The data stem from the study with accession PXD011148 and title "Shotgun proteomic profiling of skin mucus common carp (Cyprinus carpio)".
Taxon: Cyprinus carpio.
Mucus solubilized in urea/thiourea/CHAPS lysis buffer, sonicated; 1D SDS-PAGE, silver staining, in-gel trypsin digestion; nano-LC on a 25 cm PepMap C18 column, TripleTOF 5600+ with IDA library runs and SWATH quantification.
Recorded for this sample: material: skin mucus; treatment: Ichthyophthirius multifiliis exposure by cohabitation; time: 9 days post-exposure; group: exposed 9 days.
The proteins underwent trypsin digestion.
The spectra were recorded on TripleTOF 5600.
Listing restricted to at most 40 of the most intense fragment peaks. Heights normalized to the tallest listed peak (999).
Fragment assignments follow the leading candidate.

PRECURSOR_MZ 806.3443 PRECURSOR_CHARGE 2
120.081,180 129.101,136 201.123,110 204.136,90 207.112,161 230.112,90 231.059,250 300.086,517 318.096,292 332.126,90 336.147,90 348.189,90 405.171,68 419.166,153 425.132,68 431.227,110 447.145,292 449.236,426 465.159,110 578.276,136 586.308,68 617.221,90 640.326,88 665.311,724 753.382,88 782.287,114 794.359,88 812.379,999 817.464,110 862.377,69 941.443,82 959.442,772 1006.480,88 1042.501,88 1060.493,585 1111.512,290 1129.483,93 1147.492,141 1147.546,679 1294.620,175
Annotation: 120.081: F immonium, 129.101: y1-H2O, 204.136: y2, 231.059: b2, 300.086: b3-H2O, 318.096: b3, 348.189: y4, 431.227: y5-H2O, 447.145: b4-H2O, 449.236: y5, 465.159: b4, 578.276: y6, 665.311: y7, 782.287: b7-H2O, 794.359: y8-H2O, 812.379: y8, 941.443: y9-H2O, 959.442: y9, 1042.501: y10-H2O, 1060.493: y10, 1147.546: y11, 1294.620: y12
Call: DDSFSTFFSETGSGK (confidence 0.99)
Elemental formula: C70H98N16O28; Share of listed intensity explained: 78%; Cleavages seen: 11 of 14